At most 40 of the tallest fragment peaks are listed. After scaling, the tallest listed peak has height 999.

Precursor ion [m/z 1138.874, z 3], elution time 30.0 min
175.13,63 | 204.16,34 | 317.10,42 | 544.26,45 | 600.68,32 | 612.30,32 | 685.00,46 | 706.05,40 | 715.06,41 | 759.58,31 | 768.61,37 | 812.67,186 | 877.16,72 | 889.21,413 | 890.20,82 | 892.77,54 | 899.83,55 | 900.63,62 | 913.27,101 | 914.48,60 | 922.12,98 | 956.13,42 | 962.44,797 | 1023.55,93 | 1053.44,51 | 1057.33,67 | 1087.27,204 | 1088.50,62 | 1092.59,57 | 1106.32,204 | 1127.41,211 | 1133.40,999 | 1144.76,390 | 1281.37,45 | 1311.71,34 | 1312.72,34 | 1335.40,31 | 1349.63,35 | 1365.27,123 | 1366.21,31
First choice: MNAVDSVHSADSRYEESPAPALPQTSGASQRR
Probability correct: 90%
Other contenders: nothing close
Matched intensity: 45%
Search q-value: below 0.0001
Protein: Protein Shroom3 (Shroom3, Q9QXN0)
Protein positions: 722-753
Neutral mass: 3413.600 Da
Peak identities: y1 at 175.13; b3 at 317.10; y10²⁺ at 544.26; y13²⁺ at 685.00; y16²⁺ at 812.67; y17²⁺ at 877.16; a9 at 913.27; y27³⁺ at 962.44; y30³⁺ at 1057.33; y10 at 1087.27; b11 at 1127.41; y21²⁺ at 1144.76; y24²⁺ at 1281.37; y25²⁺ at 1349.63

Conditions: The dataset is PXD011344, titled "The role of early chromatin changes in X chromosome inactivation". Species: Mus musculus. Sample details: strain: TX1072 female embryonic stem cell line or derived clone; material: embryonic stem cell nuclear extract; extract: anti-FLAG immunoprecipitation, on-bead digest. The digest was prepared with trypsin. Mass spectrometer: Orbitrap Fusion. Fragmentation method: HCD. MS2 resolution: low (0.5 m/z tolerance).